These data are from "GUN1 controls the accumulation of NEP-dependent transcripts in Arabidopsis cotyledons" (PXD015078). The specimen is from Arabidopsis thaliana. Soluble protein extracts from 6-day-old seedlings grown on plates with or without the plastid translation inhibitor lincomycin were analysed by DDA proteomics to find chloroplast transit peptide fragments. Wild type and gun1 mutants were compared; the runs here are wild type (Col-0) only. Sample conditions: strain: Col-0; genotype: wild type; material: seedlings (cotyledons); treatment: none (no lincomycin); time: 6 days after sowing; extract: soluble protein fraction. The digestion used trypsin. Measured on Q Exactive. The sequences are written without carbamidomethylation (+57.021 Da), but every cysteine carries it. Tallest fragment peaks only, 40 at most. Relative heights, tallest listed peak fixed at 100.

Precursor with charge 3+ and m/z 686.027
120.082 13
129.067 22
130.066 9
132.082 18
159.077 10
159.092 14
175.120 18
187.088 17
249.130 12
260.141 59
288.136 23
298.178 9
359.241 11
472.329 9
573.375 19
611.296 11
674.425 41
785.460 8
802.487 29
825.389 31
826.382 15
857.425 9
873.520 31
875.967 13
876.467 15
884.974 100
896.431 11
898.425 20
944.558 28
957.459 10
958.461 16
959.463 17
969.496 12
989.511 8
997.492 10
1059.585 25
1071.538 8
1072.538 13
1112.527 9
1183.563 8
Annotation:
159.09  imm(W)
175.12  y1
260.14  a2
288.14  b2
359.24  y3
472.33  y4
573.38  y5
674.43  y6
785.46  y7-17
802.49  y7
873.52  y8
875.97  y17-18^2
876.47  y17-17^2
884.97  y17^2
898.43  b8
944.56  y9
969.50  y18-17^2
997.49  b9
1059.59  y10
1112.53  b10
1183.56  b11
Candidates:
#1 TWGGRPENVN[Deamidated]AAQTTLLAR (99%)
Calculated monoisotopic mass: 2055.0498 Da
Share of listed intensity explained: 66%
Bond coverage: 11 of 18
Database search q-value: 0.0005
Organism: Arabidopsis thaliana
Measured neutral mass: 2055.059 Da
Order taken from the database: T1-W2, G3-N8, L17-A18